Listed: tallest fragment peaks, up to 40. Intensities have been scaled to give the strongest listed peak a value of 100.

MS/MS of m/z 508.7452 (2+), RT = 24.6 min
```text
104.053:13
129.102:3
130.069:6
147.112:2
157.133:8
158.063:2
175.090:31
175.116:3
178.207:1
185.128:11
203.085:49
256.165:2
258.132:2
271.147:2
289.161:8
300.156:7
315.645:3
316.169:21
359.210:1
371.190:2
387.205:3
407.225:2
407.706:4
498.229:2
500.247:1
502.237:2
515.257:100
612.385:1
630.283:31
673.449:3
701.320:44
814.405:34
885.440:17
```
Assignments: 515.257: y4 | 203.085: b2 | 701.320: y6 | 814.405: y7 | 630.283: y5 | 175.090: a2 | 316.169: b3 | 885.440: y8 | 104.053: imm M | 185.128: internal AL | 157.133: internal AL-CO | 289.161: y2 | 300.156: internal LAD | 407.706: y7^2 | 315.645: y5^2 | 387.205: b4 | 371.190: internal ALAD | 256.165: internal ALA | 498.229: y4-NH3 | 502.237: b5 | 271.147: y2-H2O | 258.132: y4^2 | 359.210: a4
Best candidate: MALADPENR
Confidence: 99%
Error: +0.2 ppm | Intensity explained: 94% | Bonds covered: 6 of 8 | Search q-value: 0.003 | Specificity: one end was not made by the enzyme | Stretches of unproven order: P6-E7, N8-R9

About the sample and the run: Data were collected with HCD fragmentation on Orbitrap Fusion ETD. Source: synthetic peptides.